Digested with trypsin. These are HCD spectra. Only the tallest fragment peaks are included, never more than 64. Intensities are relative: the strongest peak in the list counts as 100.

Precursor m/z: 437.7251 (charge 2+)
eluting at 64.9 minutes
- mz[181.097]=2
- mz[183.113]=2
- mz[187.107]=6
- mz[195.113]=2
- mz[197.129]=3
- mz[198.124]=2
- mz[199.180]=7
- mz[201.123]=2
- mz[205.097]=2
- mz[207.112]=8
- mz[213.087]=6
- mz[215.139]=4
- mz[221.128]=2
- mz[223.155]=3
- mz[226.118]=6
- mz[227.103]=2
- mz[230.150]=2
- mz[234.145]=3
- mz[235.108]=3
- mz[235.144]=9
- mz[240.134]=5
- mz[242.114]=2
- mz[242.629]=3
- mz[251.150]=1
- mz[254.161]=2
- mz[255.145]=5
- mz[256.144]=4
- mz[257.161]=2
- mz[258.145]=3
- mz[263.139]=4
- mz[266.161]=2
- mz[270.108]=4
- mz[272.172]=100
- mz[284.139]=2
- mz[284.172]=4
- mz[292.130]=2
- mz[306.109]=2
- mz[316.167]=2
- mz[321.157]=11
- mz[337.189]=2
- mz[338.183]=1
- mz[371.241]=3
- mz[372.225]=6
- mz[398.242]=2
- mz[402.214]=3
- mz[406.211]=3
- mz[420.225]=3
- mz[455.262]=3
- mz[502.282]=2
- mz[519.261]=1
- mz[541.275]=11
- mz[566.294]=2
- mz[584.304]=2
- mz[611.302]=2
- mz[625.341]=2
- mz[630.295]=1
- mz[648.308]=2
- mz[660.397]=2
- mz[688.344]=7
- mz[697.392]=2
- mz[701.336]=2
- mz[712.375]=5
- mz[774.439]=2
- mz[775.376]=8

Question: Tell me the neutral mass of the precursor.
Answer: The value is 873.436 Da, the product of (m/z − 1.00728) and 2.

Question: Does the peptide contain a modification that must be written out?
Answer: No, none.

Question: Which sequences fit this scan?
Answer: VSFGPDPR
Confidence: firm, 99%

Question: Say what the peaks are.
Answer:
* 272.17 = y2
* 541.28 = y5
* 775.38 = y7
* 207.11 = int. SF-CO
* 688.34 = y6
* 187.11 = b2
* 213.09 = int. PD
* 255.15 = y2-NH3
* 270.11 = int. GPD
* 242.63 = y4^2
* 235.11 = int. SF
* 292.13 = int. SFG
* 205.10 = int. FG
* 254.16 = y2-H2O
* 316.17 = b3-H2O

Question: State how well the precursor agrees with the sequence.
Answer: The mass error is +1.3 ppm, as the calculated m/z is 437.7245.

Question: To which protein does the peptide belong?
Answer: RNA 2',3'-cyclic phosphodiesterase (CT0595, Q8KET7), residues 77 to 84.

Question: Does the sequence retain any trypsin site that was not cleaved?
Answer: The peptide contains none.

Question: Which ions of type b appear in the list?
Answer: b2.